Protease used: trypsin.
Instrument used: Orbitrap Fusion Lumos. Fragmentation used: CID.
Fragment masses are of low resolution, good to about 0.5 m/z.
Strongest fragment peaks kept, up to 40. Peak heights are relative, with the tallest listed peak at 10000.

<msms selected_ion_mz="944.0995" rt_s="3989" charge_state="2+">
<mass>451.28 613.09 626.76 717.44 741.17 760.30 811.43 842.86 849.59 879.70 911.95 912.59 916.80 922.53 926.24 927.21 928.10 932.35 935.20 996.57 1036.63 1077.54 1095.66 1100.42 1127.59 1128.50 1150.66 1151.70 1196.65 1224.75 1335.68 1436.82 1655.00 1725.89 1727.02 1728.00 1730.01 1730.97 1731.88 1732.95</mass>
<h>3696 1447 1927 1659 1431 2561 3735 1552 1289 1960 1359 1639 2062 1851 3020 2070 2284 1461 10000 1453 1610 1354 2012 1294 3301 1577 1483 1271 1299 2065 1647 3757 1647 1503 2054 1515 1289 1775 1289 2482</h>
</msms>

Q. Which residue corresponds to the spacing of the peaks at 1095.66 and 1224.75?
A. The gap is 129.09, which matches glutamate (E), residue mass 129.04.

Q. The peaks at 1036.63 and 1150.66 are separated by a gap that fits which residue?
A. The interval measures 114.03 and matches asparagine (N), residue mass 114.04.

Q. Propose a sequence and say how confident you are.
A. [+304.2071]-K[+304.2071]NLMEIVK[+304.2071] - fairly high

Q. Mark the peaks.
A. 451.28 y1, 1036.63 y6, 1150.66 y7, 1095.66 b4, 1224.75 b5, 613.09 b5^2, 1436.82 b7, 935.20 precursor-H2O^2, 1151.70 y7 iso1